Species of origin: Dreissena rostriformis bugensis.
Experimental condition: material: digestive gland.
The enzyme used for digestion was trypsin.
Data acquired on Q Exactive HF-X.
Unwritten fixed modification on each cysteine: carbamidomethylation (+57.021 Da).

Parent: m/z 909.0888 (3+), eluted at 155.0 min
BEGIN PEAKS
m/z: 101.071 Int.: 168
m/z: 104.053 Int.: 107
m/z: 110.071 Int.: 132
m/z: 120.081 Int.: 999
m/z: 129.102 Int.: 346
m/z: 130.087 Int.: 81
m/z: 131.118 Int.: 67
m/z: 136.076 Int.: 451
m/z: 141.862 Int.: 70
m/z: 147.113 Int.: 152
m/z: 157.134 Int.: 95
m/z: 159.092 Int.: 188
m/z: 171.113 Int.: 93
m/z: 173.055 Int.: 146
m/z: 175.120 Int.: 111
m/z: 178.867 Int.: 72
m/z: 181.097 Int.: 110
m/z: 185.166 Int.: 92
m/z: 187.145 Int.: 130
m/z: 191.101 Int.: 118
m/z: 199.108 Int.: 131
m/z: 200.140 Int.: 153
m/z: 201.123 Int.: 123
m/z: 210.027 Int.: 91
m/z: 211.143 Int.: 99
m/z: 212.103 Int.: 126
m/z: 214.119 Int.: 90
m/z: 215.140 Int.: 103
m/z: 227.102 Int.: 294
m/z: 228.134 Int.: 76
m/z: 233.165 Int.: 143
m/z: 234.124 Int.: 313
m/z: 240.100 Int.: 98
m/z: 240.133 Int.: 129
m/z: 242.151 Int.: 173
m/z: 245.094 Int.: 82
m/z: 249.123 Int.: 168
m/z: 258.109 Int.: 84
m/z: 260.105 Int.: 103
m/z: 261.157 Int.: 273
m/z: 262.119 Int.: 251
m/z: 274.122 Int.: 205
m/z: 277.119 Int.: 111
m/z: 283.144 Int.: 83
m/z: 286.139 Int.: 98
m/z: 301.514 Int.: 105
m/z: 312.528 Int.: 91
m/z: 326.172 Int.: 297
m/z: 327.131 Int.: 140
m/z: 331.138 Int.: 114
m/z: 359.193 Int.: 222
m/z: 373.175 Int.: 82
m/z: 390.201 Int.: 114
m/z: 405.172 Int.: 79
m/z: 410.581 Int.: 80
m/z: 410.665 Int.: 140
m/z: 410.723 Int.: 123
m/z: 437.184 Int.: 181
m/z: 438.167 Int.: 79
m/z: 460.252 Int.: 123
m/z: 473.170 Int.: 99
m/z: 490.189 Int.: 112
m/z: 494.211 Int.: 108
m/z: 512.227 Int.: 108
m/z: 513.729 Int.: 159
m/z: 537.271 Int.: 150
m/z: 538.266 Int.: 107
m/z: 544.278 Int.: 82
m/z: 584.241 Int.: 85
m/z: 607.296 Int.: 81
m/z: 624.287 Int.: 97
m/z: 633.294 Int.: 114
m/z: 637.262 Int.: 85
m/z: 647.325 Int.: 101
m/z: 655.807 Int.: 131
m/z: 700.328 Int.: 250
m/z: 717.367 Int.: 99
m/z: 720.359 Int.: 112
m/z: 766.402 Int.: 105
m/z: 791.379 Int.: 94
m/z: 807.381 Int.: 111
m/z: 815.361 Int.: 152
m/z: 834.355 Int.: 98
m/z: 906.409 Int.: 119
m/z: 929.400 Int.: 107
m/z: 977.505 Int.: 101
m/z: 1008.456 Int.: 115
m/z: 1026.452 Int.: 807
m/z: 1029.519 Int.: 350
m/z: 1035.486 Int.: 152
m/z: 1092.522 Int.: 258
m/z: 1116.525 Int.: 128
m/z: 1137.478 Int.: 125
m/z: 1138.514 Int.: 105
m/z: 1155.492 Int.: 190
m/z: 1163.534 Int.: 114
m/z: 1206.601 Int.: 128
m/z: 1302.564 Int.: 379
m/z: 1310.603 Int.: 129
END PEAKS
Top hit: EKDPM[Oxidation]GFTLQFIFEPNDYFENK
Match confidence: 99%
PTMs: oxidation on M5
Elemental formula: C126H177N27O39S
Theoretical neutral mass: 2724.2418 Da
Error: +1.0 ppm
Backbone bonds with an ion: 14 of 21
Source protein: Nucleosome assembly protein 1-like 1 (DPMN_000797, A0A9D4RQ98)
Location: 227-248
Precursor neutral mass: 2724.245 Da
Order not shown by the fragments: E1-D3, P4-L9
Annotated peaks: 147.113 (y1), 261.157 (y2), 390.201 (y3), 537.271 (y4), 700.328 (y5), 815.361 (y6), 929.400 (y7), 1026.452 (y8), 513.729 (y8++), 1155.492 (y9), 1302.564 (y10), 373.175 (b3), 1035.486 (b9), 1163.534 (b10), 1310.603 (b11), 655.807 (b11++), 129.102 (y1-H2O), 130.087 (y1-NH3), 1008.456 (y8-H2O), 1137.478 (y9-H2O), 240.133 (b2-H2O), 227.102 (b4-NH3++), 327.131 (internal-PND), 637.262 (internal-PNDYF), 101.071 (imm. Q), 104.053 (imm. M), 120.081 (imm. F), 136.076 (imm. Y)